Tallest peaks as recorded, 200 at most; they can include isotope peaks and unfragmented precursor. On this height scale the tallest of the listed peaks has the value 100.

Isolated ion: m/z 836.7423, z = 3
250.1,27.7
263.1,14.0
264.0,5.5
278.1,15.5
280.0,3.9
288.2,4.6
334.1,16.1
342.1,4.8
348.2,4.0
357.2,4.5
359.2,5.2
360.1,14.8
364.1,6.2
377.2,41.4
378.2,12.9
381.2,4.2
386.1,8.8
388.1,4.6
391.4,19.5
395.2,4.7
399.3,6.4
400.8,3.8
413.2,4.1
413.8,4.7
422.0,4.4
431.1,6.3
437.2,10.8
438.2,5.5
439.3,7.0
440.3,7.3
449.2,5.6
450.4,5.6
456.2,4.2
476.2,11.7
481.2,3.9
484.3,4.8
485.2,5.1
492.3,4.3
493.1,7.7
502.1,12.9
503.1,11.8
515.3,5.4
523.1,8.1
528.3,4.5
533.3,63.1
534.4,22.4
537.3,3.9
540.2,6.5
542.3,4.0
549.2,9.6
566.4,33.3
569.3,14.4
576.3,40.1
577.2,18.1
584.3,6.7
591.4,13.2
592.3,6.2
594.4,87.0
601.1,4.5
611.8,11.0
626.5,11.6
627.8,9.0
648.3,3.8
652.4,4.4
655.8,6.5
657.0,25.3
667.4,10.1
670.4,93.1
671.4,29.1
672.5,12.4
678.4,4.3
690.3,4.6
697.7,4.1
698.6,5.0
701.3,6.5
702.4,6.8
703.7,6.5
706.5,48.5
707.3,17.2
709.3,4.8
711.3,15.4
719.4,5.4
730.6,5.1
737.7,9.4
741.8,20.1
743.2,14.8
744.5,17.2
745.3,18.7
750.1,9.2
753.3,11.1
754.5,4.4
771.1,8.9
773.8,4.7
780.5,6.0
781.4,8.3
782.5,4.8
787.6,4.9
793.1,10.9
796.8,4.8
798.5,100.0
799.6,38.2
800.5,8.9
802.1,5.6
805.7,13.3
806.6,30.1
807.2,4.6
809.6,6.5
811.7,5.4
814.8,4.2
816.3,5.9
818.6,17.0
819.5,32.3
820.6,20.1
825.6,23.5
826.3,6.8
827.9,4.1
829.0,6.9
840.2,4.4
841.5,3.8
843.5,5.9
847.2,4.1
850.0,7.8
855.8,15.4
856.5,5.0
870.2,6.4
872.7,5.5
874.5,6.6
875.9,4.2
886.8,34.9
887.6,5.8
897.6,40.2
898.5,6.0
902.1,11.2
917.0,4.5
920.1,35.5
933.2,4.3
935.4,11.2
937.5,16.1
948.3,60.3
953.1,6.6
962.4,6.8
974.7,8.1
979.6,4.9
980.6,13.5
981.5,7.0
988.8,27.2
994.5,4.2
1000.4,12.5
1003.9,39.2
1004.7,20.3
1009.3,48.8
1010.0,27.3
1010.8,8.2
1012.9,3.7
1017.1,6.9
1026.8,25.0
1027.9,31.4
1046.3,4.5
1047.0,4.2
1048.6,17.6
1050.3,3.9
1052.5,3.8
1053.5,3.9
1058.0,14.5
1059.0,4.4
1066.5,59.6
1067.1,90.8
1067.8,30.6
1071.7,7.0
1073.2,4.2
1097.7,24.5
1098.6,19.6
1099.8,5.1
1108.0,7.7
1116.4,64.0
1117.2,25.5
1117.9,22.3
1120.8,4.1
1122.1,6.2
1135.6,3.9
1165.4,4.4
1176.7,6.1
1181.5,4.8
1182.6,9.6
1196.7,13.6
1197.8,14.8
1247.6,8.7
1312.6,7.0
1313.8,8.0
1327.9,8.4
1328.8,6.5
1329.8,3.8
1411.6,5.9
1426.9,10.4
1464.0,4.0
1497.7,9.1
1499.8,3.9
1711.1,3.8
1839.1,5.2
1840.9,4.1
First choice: NYVN[+0.9840]GSTHHAVMVAEVQHGVTTR
Est. probability: 25%
Measured neutral mass: 2507.205 Da
Interpreted peaks: y5+ 533.3, y6+ 670.4, y7+ 798.5, y8+ 897.6, y10+ 1097.7, y11+ 1196.7, y12+ 1327.9, y13+ 1426.9, y14+ 1497.7, y16++ 886.8, y18++ 980.6, y19++ 1009.3, y21++ 1116.4, y22++ 1197.8, b2+ 278.1, b4+ 492.3, b5+ 549.2, b8+ 874.5, b11+ 1181.5, b12+ 1312.6, b12++ 657.0, b13+ 1411.6, b13++ 706.5, b14++ 741.8, b15++ 806.6, b17++ 920.1, b18++ 988.8, b19++ 1017.1, b21++ 1117.2, b21+++ 745.3, y5-H2O+ 515.3, y6-H2O+ 652.4, y7-H2O+ 780.5, y7-NH3+ 781.4, b7-H2O+ 719.4, a2+ 250.1, b3+ or y3+ 377.2, b11++ or y16+++ 591.4, y20++ or b20++ 1066.5, y5+ isotope 534.4, y6+ isotope 671.4, y7-NH3+ isotope 782.5, y7+ isotope 799.6, y8+ isotope 898.5, y10+ isotope 1098.6, y12+ isotope 1328.8

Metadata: The biological source of the sample is Cutibacterium granulosum DSM 20700. The enzyme used for digestion was trypsin. Spectra were acquired by CID fragmentation; the instrument was Orbitrap Fusion Lumos. Fragment m/z values are accurate only to about 0.5.